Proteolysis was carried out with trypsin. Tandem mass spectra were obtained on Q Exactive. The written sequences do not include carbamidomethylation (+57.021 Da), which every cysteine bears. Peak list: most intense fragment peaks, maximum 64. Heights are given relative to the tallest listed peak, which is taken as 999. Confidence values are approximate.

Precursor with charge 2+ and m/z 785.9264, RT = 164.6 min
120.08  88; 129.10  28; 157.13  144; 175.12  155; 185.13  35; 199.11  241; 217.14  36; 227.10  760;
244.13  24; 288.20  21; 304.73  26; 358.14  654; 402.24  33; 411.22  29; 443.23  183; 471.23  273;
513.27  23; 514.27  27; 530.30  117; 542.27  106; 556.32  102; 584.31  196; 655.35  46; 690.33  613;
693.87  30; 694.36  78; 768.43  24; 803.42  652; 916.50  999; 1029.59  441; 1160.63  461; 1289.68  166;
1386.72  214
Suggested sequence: no reliable match
Precursor neutral mass: 1569.838 Da